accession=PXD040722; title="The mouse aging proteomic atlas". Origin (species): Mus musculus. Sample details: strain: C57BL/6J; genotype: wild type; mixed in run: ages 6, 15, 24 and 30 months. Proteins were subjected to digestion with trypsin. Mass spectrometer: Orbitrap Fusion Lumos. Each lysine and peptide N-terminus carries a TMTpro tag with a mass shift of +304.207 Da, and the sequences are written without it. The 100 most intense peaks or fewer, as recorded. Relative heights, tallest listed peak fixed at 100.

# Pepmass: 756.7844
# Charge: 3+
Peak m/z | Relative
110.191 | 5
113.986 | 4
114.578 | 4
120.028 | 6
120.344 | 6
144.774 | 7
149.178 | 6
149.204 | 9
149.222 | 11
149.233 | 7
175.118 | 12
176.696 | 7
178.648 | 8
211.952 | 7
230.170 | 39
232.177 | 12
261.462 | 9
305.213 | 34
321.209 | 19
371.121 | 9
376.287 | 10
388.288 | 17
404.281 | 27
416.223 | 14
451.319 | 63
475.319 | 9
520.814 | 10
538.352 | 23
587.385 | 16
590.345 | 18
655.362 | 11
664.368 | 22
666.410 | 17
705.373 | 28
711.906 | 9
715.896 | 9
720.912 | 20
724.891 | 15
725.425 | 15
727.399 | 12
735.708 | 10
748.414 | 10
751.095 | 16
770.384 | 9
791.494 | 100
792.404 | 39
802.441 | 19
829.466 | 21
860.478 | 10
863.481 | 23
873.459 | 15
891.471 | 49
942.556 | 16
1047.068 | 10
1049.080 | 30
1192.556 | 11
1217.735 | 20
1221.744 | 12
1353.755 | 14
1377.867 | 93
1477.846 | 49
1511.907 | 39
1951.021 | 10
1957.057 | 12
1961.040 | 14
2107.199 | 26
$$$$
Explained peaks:
451.319,y1 +K
791.494,y5
1377.867,y8 +PGK
404.281,b1 +V
475.319,b2 +A
590.345,b3 +D
705.373,b4 +D
792.404,b5 +S
891.471,b6 +V
1477.846,b9 +PGK
873.459,b6-H2O
376.287,a1
863.481,a6
587.385,int PGK
305.213,whole tag
Best candidate: VADDSVPGKPGSVK
Confidence: 98%
Other possibilities: -
Formula: C82[13C]21H173N19[15N]6O30 | Calculated monoisotopic mass: 2267.3307 Da | Mass error: +0.3 ppm | Intensity explained: 45% | Cleavages seen: 8 of 13 | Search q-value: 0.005 | Protein's organism: Mus musculus | Neutral mass: 2267.331 Da